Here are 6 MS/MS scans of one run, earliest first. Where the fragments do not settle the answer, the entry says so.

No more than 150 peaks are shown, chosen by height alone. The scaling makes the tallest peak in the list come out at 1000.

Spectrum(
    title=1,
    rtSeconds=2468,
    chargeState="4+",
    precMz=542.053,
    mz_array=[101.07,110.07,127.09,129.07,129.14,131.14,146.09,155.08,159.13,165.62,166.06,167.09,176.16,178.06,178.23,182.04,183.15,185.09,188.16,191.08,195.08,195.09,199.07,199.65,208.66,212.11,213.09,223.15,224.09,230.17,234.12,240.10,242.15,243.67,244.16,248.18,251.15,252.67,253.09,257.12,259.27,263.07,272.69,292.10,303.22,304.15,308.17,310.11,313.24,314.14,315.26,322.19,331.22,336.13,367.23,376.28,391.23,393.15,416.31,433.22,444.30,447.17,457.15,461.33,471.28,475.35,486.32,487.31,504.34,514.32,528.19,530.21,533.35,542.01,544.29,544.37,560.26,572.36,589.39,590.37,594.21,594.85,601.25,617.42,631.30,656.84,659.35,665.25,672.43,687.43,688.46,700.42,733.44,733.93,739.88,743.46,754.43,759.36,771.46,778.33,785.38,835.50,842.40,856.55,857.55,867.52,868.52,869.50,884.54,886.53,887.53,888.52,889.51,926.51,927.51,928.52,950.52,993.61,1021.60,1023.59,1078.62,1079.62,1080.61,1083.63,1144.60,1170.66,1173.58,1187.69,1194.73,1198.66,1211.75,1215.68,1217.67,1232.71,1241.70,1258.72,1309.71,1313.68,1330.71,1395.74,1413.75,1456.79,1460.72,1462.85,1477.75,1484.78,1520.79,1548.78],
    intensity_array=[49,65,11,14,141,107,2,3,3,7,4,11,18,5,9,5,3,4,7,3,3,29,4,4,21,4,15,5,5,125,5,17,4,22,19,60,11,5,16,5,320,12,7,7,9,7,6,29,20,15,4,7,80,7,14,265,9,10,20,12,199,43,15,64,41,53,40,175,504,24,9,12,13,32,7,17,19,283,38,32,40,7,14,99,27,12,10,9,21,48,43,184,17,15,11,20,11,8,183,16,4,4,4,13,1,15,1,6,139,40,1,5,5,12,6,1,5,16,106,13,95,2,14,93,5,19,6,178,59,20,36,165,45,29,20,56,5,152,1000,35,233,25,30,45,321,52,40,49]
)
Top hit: (tmt)-TIQQALHGHDM(ox)AIQK(tmt)
Confidence: very high, 99%
Source protein: Uncharacterized protein YxeD (yxeD, P54943)
Residues the ladder does not order: none
Peaks accounted for: b10 at 1330.71; y2 at 504.34; b11 at 1477.75; b3 at 572.36; y1 at 376.28; b11-CH4SO at 1413.75; b2 at 444.30; b4 at 700.42; b5 at 771.46; a9 at 1187.69; y2-NH3 at 487.31; b9 at 1215.68; b10-NH3 at 1313.68; tag reporter at 129.14; b6 at 884.54; tag ion at 230.17; tag reporter at 131.14; b7 at 1021.60; y3 at 617.42; b8 at 1078.62; b1 at 331.22; imm H at 110.07; b12-CH4SO at 1484.78; b12 at 1548.78; imm Q at 101.07; int HGHD at 447.17; y4 at 688.46; y2-H2O at 486.32; y6-CH4SO at 886.53; a12 at 1520.79; b11-NH3 at 1460.72; int HG at 195.09; int GHD at 310.11; a4 at 672.43; a5 at 743.46; a2 at 416.31; b9-NH3 at 1198.66; y2-NH3++ at 244.16; a3 at 544.37; int HD at 253.09; a7 at 993.61; int GHDM(ox) at 457.15; b6-NH3 at 867.52; y8-CH4SO at 1080.61; a6 at 856.55; int DM(ox) at 263.07; int HG-CO at 167.09; b5-NH3 at 754.43; int LH at 251.15; a1 at 303.22; int ALH at 322.19; y7++ at 544.29; int LHG at 308.17; y8 at 1144.60; int QQ at 257.12; y2++ at 252.67; y6 at 950.52; int LH-CO at 223.15; int IQ at 242.15; y5 at 835.50; b8 13C at 1079.62; a6 13C at 857.55; y6-CH4SO 13C at 887.53; b6-NH3 13C at 868.52

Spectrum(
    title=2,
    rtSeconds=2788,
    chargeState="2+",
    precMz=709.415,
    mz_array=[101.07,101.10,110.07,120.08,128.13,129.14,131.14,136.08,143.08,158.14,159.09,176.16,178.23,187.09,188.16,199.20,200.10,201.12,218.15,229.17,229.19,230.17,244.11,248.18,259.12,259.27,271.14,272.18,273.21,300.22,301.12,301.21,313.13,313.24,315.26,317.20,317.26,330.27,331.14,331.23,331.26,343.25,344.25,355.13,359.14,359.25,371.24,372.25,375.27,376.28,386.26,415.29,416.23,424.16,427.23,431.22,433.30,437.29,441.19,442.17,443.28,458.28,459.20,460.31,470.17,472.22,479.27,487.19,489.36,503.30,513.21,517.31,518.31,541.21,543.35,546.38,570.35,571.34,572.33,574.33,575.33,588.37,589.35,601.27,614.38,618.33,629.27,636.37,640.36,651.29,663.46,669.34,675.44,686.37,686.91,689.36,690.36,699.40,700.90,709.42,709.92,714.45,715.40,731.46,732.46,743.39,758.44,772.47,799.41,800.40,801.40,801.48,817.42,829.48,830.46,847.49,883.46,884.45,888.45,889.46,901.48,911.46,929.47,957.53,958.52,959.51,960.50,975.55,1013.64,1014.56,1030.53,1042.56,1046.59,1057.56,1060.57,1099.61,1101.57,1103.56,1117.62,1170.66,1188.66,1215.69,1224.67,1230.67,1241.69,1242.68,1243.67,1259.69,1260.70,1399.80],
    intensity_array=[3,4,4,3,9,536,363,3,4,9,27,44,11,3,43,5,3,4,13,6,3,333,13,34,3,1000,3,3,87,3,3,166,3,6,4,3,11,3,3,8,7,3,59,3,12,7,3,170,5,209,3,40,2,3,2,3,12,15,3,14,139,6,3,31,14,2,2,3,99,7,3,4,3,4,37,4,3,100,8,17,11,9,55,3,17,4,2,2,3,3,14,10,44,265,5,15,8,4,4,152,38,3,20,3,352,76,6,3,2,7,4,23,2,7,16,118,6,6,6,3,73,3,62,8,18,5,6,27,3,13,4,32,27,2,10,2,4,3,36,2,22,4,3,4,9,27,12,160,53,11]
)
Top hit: (tmt)-AAAQN(deam)GWIK(tmt)
Confidence: very high, 99%
Source protein: Delta-aminolevulinic acid dehydratase (hemB, P30950)
Residues the ladder does not order: none
Peaks accounted for: tag reporter at 129.14; tag reporter at 131.14; y4 at 732.46; tag ion at 230.17; b5 at 686.37; y1 at 376.28; b2 at 372.25; b1 at 301.21; prec++ at 709.42; b3 at 443.28; y5 at 847.49; b4 at 571.34; y2 at 489.36; a1 at 273.21; b6 at 743.39; a7 at 901.48; b7 at 929.47; a2 at 344.25; y3 at 675.44; a3 at 415.29; prec++ 13C at 709.92; a4 at 543.35; y8 at 1117.62; b8 at 1042.56; y6 at 975.55; y7 at 1046.59; imm W at 159.09; a6 at 715.40; y6-NH3 at 958.52; y5-NH3 at 830.46; a8 at 1014.56; int GW at 244.11; int N(deam)GW at 359.14; b5-NH3 at 669.34; tag reporter at 128.13; y1-NH3 at 359.25; int AA at 143.08; prec-NH3++ at 700.90; y4-H2O at 714.45; int QN(deam)G at 301.12; imm Q at 101.07; int AQ at 200.10; int QN(deam)GW at 487.19; int AAQ at 271.14; b7-H2O at 911.46; int N(deam)GWI at 472.22

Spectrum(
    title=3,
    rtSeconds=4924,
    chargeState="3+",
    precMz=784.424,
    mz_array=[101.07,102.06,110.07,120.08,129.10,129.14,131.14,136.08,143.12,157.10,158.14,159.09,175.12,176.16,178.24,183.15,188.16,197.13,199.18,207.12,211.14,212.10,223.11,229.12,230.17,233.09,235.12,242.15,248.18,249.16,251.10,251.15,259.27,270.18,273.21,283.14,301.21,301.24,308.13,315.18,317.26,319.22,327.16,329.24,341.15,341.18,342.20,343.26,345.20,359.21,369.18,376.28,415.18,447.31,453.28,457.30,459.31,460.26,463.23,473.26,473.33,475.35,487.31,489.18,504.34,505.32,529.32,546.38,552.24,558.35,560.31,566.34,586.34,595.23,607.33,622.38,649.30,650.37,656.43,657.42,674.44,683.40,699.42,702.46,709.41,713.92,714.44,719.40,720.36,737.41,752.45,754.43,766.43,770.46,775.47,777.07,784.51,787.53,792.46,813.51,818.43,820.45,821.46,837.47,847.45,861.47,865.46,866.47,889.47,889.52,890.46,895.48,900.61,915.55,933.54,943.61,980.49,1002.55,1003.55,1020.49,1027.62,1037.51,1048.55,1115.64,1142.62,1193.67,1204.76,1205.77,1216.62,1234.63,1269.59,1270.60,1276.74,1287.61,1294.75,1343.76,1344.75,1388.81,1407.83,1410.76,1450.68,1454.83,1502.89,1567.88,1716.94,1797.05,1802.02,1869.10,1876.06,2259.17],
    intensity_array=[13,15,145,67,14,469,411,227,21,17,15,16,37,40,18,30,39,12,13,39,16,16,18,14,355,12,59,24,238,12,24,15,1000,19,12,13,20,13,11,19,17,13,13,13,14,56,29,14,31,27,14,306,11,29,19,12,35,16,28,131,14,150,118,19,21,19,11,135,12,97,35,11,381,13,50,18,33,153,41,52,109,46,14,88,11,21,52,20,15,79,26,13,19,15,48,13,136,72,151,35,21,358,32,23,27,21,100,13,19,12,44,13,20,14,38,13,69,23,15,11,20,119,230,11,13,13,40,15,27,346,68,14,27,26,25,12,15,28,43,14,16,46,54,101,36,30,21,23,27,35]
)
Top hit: (tmt)-ASVYSQN(deam)GYSYLIQAVK(tmt) at M+1
Confidence: high, 90%
Source protein: Spore germination protein B3 (gerBC, P39571)
Residues the ladder does not order: S2-V3, Y9-S10
Peaks accounted for: tag reporter at 129.14; tag reporter at 131.14; tag ion at 230.17; y1 at 376.28; imm Y at 136.08; b4 at 650.37; y2 at 475.35; y3 at 546.38; b8 at 1037.51; b3 at 487.31; y4 at 674.44; b6 at 865.46; b5 at 737.41; y5 at 787.53; b7 at 980.49; b10-H2O at 1269.59; y4-NH3 at 657.42; y4-H2O at 656.43; a3 at 459.31; b6-H2O at 847.45; b10 at 1287.61; a6 at 837.47; b1 at 301.21; y6 at 900.61; b5-H2O at 719.40; a4 at 622.38; b11 at 1450.68; b10-H2O 13C at 1270.60; b6 13C at 866.47; imm Q at 101.07; a1 at 273.21; b8-NH3 at 1020.49; int GYS at 308.13; a5 at 709.41

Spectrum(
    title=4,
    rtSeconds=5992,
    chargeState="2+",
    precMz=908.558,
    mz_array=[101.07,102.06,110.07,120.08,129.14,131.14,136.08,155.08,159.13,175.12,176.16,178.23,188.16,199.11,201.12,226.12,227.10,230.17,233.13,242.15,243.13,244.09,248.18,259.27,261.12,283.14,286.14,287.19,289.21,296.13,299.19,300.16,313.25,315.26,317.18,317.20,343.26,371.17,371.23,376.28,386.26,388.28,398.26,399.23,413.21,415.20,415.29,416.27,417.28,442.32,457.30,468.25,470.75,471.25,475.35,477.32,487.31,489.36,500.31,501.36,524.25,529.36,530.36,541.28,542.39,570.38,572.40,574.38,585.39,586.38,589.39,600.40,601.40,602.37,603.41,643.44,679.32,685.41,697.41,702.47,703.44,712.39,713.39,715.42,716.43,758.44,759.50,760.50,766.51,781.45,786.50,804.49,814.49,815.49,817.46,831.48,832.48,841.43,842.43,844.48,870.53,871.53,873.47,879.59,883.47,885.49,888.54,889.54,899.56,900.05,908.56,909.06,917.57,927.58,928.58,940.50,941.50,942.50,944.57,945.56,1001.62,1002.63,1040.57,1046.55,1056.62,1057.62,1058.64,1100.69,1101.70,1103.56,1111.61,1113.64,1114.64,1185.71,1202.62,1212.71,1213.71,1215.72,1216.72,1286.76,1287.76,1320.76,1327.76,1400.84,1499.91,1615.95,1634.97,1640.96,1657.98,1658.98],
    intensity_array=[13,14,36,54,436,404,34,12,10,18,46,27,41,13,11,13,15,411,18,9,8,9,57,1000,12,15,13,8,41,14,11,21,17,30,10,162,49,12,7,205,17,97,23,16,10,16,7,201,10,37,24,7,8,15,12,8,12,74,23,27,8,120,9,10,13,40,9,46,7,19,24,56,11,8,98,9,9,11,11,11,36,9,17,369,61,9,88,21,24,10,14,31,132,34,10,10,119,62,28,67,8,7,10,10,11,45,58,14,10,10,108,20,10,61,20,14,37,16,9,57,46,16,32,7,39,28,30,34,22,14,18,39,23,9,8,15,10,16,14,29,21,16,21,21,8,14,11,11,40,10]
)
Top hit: (tmt)-SVIADVLEGVNLK(tmt) at M+1
Confidence: very high, 99%
Source protein: Lipoate-protein ligase LplJ (lplJ, O07608)
Residues the ladder does not order: none
Peaks accounted for: tag reporter at 129.14; tag ion at 230.17; tag reporter at 131.14; b5 at 715.42; y1 at 376.28; b2 at 416.27; b1 at 317.20; b6 at 814.49; b3 at 529.36; y3 at 603.41; a2 at 388.28; y5 at 759.50; y2 at 489.36; b7 at 927.58; b5 13C at 716.43; y6 at 888.54; b4 at 600.40; y7 at 1001.62; a1 at 289.21; b9 at 1113.64; b8 at 1056.62; b6 13C at 815.49; y8 at 1100.69; y10 at 1286.76; b8 13C at 1057.62; a3 at 501.36; b9 13C at 1114.64; b2-H2O at 398.26; y8 13C at 1101.70; y5 13C at 760.50; y10 13C at 1287.76; int IAD at 300.16; b7 13C at 928.58; y3-NH3 at 586.38; y7 13C at 1002.63; y9 at 1215.72; int VIAD at 399.23; b10 at 1212.71; a6 at 786.50; y6 13C at 889.54; imm E at 102.06; y9 13C at 1216.72; int ADV at 286.14; b5-H2O at 697.41; y4 at 702.47; b4 13C at 601.40; b2 13C at 417.28; b10 13C at 1213.71; b3 13C at 530.36; a4 at 572.40; y6-H2O at 870.53; y6-H2O 13C at 871.53

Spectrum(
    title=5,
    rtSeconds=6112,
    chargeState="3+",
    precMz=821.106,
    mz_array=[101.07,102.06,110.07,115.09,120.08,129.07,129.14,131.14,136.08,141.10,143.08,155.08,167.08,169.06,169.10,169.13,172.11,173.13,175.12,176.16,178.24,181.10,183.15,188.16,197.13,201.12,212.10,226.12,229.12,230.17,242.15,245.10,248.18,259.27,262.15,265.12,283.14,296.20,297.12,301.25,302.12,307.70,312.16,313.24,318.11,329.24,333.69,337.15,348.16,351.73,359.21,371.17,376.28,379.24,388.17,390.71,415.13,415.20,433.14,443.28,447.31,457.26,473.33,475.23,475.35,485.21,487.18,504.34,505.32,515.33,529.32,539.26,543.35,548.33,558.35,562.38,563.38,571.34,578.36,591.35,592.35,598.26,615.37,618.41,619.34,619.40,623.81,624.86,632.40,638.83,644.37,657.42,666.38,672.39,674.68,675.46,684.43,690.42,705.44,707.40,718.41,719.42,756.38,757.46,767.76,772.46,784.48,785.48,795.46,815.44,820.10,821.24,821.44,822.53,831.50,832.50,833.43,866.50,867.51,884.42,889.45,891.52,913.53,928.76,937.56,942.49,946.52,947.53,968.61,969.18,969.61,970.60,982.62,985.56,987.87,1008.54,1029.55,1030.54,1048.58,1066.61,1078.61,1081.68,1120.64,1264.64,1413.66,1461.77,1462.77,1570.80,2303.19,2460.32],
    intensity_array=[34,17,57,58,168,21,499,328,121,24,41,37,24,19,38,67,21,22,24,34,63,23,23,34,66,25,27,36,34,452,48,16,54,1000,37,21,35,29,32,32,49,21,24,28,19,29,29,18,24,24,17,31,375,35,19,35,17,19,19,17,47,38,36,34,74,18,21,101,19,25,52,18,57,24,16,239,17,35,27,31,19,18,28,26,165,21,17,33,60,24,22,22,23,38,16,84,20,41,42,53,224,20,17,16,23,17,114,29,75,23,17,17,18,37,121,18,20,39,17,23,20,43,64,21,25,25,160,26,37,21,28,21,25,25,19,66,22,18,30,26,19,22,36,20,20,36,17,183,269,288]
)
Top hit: (tmt)-VNQIGTLTETFDAIEMAK(tmt) with a sodium ion in place of a proton (+21.982 Da); the site is not settled
Confidence: low, 40%
Peaks accounted for: tag reporter at 129.14; tag ion at 230.17; y1 at 376.28; tag reporter at 131.14; b12 at 1570.80; imm F at 120.08; a3 at 543.35; y4 at 707.40; y2 at 447.31; y6 at 891.52; b3 at 571.34; imm Q at 101.07; a1 at 301.25; b1 at 329.24; y3 at 578.36; b7-H2O at 937.56; y9++ at 638.83; prec-NH3+++ at 815.44; b4 at 684.43; y14++ at 889.45; imm E at 102.06; b2 at 443.28

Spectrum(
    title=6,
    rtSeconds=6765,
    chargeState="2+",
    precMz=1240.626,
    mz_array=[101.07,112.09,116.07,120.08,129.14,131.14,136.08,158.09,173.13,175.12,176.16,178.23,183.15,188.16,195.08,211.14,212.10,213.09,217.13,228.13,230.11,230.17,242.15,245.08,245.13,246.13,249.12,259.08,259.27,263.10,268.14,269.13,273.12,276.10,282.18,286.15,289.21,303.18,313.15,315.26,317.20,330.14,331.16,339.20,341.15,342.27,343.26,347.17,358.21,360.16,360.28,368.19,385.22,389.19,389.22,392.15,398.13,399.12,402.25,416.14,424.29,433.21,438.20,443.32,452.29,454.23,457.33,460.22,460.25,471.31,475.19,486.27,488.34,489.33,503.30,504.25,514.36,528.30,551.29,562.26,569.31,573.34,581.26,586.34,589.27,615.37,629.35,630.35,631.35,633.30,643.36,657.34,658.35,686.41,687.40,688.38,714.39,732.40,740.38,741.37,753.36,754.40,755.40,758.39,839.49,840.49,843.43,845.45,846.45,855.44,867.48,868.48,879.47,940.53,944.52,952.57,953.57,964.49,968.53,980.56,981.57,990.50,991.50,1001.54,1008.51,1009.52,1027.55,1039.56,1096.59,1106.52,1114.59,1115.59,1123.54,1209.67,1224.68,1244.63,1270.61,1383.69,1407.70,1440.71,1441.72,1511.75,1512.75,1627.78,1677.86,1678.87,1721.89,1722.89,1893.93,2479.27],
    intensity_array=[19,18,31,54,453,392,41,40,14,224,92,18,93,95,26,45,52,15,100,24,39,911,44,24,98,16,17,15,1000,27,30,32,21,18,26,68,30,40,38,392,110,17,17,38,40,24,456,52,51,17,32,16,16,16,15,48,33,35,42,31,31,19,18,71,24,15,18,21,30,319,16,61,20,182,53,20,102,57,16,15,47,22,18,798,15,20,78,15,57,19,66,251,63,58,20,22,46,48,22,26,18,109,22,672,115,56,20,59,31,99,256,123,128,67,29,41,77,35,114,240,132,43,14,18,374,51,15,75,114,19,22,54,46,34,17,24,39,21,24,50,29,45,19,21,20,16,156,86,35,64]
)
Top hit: (tmt)-IQN(deam)GDPIAGLFDEFTQTVQR at M+1
Confidence: high, 90%
Source protein: Probable spore germination lipoprotein YhcN (yhcN, P54598)
Residues the ladder does not order: none
Peaks accounted for: tag ion at 230.17; b3 at 586.34; b5 at 758.39; b1 at 343.26; tag reporter at 129.14; a1 at 315.26; tag reporter at 131.14; y8 at 1008.51; b2 at 471.31; y1 at 175.12; y15 at 1721.89; y7 at 879.47; b7 at 968.53; b9 at 1096.59; b6 at 855.44; int PI-CO at 183.15; y15 13C at 1722.89; b8 at 1039.56; a2 at 443.32; y2-NH3 at 286.15; a7 at 940.53; b4 at 643.36; prec at 2479.27; y4-NH3 at 486.27; y5 at 631.35; imm F at 120.08; y4 at 503.30; int TQ-H2O at 212.10; y8 13C at 1009.52; y12 at 1440.71; y6 at 732.40; int FDE at 392.15; b3-NH3 at 569.31; y9 at 1123.54; y6-H2O at 714.39; y13 at 1511.75; int PI at 211.14; int IAG at 242.15; y8-H2O at 990.50; y3 at 402.25; y2 at 303.18; y1-NH3 at 158.09; int TQ at 230.11; y10 at 1270.61; int TQT-H2O at 313.15; int PIAG at 339.20; y17 at 1893.93; b10 at 1209.67; int QN(deam)GD at 416.14; y12 13C at 1441.72; int FD at 263.10; int PIA at 282.18; int VQ at 228.13; int PIAGL at 452.29; int DE at 245.08; b5-H2O at 740.38; y11 at 1383.69; a4 at 615.37; y9-NH3 at 1106.52; y13 13C at 1512.75; int GLFD at 433.21; imm Q at 101.07; imm R-NH3 at 112.09; int TQT at 331.16; int FT at 249.12; y3-NH3 at 385.22; int AGLF at 389.22; int DP at 213.09; y8-H2O 13C at 991.50

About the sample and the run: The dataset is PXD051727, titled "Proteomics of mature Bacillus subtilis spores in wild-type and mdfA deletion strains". The biological source of the sample is Bacillus subtilis PY79. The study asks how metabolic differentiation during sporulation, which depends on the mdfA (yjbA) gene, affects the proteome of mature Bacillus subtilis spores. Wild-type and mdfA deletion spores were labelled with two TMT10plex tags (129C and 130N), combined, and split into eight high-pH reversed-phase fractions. Recorded for this sample: strain: PY79; material: mature spores; extract: high pH reversed-phase peptide fraction; fraction: 5. Cleavage enzyme: trypsin. The mass spectrometer was Orbitrap Fusion.